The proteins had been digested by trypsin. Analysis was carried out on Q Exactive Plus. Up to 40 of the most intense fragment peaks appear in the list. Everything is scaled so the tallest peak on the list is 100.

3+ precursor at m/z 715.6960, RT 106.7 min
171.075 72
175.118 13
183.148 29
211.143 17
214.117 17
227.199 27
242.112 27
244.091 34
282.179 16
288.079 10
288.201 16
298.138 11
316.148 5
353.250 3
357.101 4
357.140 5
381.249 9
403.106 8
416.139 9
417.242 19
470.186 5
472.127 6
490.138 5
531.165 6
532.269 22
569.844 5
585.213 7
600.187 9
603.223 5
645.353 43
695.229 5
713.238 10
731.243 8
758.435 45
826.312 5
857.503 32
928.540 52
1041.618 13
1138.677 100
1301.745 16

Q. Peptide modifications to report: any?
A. Yes, the following: acetylation on the N-terminus.

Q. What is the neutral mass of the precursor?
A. The neutral mass is 2144.066 Da, from (m/z − 1.00728) × 3.

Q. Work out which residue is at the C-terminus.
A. R (arginine).

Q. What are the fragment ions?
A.
175.12 → y1 +R
288.20 → y2 +L
417.24 → y3 +E
532.27 → y4 +D
645.35 → y5 +I
758.44 → y6 +L
857.50 → y7 +V
928.54 → y8 +A
1041.62 → y9 +I
1138.68 → y10 +P
569.84 → y10^2
1301.75 → y11 +Y
171.08 → b2 +(+42.01)-AG
242.11 → b3 +A
357.14 → b4 +D
731.24 → b8
713.24 → b8-18
826.31 → b9-18
214.12 → a3
183.15 → internal PI-28
211.14 → internal PI
244.09 → internal GAD
282.18 → internal PIA
288.08 → internal DGD
298.14 → internal DSL-18
316.15 → internal DSL
381.25 → internal PIAV
403.11 → internal DGDD

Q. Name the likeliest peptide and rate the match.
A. (+42.01)-AGADGDDSLYPIAVLIDELR
Confidence in the match: 0.99

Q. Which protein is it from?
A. Uncharacterized protein (XELAEV_18035488mg, A0A974CG04), residues 74 to 93; the same sequence is also encoded elsewhere (other genes: 3).